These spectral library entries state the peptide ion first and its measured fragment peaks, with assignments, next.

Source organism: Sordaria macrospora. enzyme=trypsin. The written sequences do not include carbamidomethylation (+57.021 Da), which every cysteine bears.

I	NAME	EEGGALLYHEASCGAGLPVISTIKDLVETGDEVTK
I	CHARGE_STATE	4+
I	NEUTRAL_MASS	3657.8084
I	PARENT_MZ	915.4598
  259.092 4 <b(2)>
  310.212 4 <internal LPV>
  355.124 11 <b(4)-H2O>
  426.161 17 <b(5)-H2O>
  428.286 12
  476.270 4 <y(4)>
  539.246 11 <b(6)-H2O>
  648.321 6 <y(6)>
  652.332 4 <b(7)-H2O>
  749.368 9 <y(7)>
  878.409 13 <y(8)>
  974.025 4
  977.480 7 <y(9)>
  1046.433 6
  1073.212 4
  1081.493 6 <b(10)-H2O>
  1090.563 5 <y(10)>
  1152.529 7 <b(11)-H2O>
  1159.526 5
  1205.590 16 <y(11)>
  1221.558 4
  1239.554 4 <b(12)-H2O>
  1333.682 15 <y(12)>
  1345.640 4
  1365.610 4
  1446.766 4 <y(13)>
  1457.651 6
  1584.676 12 <b(16)-H2O>
  1586.669 4
  1634.848 14 <y(15)>
  1698.745 5
  1747.926 14 <y(16)>
  1944.050 100 <y(18)>
  2114.159 21 <y(20)>
  2242.213 14 <y(22)>
  2403.251 5
  2489.281 6 <y(24)>
  2560.298 7 <y(25)>
  2827.422 9
  3400.690 30
Confidence: almost certain

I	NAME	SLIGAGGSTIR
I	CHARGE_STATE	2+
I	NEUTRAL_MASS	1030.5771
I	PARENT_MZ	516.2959
  72.080 3
  86.097 59 <imm. L/I>
  101.071 1
  143.118 1 <internal IG-CO>
  171.113 9 <internal IG>
  171.148 4
  173.128 46 <a(2)>
  175.118 6 <y(1)>
  197.129 1
  199.143 3
  199.179 2
  201.123 43 <b(2)>
  242.149 1 <internal IGA>
  246.156 4
  269.185 2
  288.201 3 <y(2)>
  311.171 3
  314.207 2 <b(3)>
  329.182 2
  353.217 1 <b(4)-H2O>
  371.230 1 <b(4)>
  416.234 1 <y(9)^2>
  476.280 2 <y(4)>
  533.303 6 <y(5)>
  590.326 30 <y(6)>
  661.360 21 <y(7)>
  700.362 1 <y(8)-H2O>
  701.353 3 <y(8)-NH3>
  718.382 100 <y(8)>
  786.425 2
  831.468 28 <y(9)>
  833.388 4
Confidence: almost certain

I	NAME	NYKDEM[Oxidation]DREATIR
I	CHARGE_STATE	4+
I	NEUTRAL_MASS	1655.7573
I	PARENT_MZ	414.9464
  119.049 9
  129.102 49
  136.076 81 <imm. Y>
  175.119 40 <y(1)>
  217.082 9
  250.119 13 <a(2)>
  288.203 49 <y(2)>
  301.808 9
  302.150 13
  327.133 11
  330.145 21
  344.976 9
  372.154 10
  373.220 23 <y(6)^2>
  387.199 15
  389.250 40 <y(3)>
  439.225 8
  448.877 9
  454.883 14
  460.287 16 <y(4)>
  472.252 18 <y(8)-CH4SO^2>
  503.803 15
  504.247 10 <y(8)^2>
  535.798 15
  568.769 10 <y(9)^2>
  571.314 9 <y(5)-H2O>
  589.332 9 <y(5)>
  658.337 10 <y(11)-CH4SO^2>
  690.330 13 <y(11)^2>
  842.446 16 <y(7)-H2O>
  860.455 60 <y(7)>
  1054.524 16
  1072.541 31 <y(9)-CH4SO>
  1187.562 100 <y(10)-CH4SO>
  1251.564 78 <y(10)>
  1298.636 14
  1325.645 8
  1379.652 25 <y(11)>
  1516.699 15
  1542.720 10 <y(12)>
Confidence: almost certain

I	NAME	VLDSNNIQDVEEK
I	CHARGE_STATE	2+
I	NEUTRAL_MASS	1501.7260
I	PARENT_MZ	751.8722
  129.102 10 <y(1)-H2O>
  130.087 5 <y(1)-NH3>
  147.113 11 <y(1)>
  185.165 100 <a(2)>
  196.496 7
  213.160 32 <b(2)>
  229.119 7 <internal LD>
  239.150 6
  240.134 6
  258.146 12 <y(2)-H2O>
  276.155 15 <y(2)>
  299.099 4
  328.187 17 <b(3)>
  387.186 23 <y(3)-H2O>
  405.199 16 <y(3)>
  431.150 4 <internal DSNN>
  504.267 21 <y(4)>
  527.208 8
  544.236 15
  619.294 33 <y(5)>
  626.276 11 <b(6)-NH3>
  643.297 3 <b(6)>
  702.866 14
  703.358 9
  729.342 12 <y(6)-H2O>
  730.327 23 <y(6)-NH3>
  747.351 50 <y(6)>
  757.328 4
  860.436 30 <y(7)>
  924.443 4
  957.443 4 <y(8)-NH3>
  974.477 21 <y(8)>
  1053.502 5
  1088.518 14 <y(9)>
  1166.567 9
  1175.549 33 <y(10)>
  1272.574 7 <y(11)-H2O>
  1273.533 15
  1290.575 82 <y(11)>
  1403.649 3
Confidence: almost certain

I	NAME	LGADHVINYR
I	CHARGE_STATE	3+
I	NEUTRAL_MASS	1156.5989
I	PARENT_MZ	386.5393
  84.081 9
  86.097 100 <imm. L/I>
  101.071 4 <internal GA-CO>
  110.071 20 <imm. H>
  115.087 3
  120.081 17
  129.066 4 <internal GA>
  129.102 8
  130.086 4
  136.076 10 <imm. Y>
  143.118 3 <a(2)>
  147.113 4
  171.113 5 <b(2)>
  175.119 11 <y(1)>
  209.139 3 <internal HV-CO>
  212.102 4
  237.134 4 <internal HV>
  249.159 4
  253.093 7 <internal DH>
  313.186 7
  321.156 3 <y(2)-NH3>
  324.128 4 <internal ADH>
  338.182 4 <y(2)>
  353.157 12
  381.150 10 <internal GADH>
  401.221 13 <y(6)^2>
  414.271 7
  435.199 7 <y(3)-NH3>
  452.224 19 <y(3)>
  458.734 5 <y(7)^2>
  480.219 9
  494.240 5 <b(5)>
  565.308 57 <y(4)>
  625.365 8
  659.385 7
  664.375 43 <y(5)>
  801.439 6 <y(6)>
  916.455 3 <y(7)>
  1026.507 7 <y(9)-H2O>
  1044.520 45 <y(9)>
Confidence: almost certain